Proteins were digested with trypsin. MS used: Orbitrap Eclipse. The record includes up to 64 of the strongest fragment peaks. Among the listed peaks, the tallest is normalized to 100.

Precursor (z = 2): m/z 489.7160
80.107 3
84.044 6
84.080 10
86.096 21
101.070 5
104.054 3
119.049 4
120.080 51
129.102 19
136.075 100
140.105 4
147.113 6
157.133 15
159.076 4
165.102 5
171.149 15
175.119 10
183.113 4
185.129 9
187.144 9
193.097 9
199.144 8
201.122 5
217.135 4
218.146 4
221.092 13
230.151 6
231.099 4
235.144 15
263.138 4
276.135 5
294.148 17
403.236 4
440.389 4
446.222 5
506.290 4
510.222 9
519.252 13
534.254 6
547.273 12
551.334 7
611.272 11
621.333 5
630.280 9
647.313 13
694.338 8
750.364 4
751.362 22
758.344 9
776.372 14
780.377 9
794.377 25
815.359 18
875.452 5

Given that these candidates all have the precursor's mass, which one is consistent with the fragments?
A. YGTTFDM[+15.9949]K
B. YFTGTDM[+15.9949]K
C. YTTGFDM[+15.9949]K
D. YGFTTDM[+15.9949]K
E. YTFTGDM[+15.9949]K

Best fit: D
Matched b and y ions: 5 for A, 4 for B, 3 for C, 7 for D and 3 for E.

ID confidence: 0.99
Ions assigned: 84.080: immonium K-17, 104.054: immonium M, 120.080: immonium F, 129.102: y1-18, 136.075: immonium Y, 147.113: y1, 193.097: a2, 221.092: b2, 230.151: y2-64, 276.135: y2-18, 294.148: y2, 446.222: y4-64, 510.222: y4, 547.273: y5-64, 611.272: y5, 694.338: y6-64, 751.362: y7-64, 758.344: y6, 815.359: y7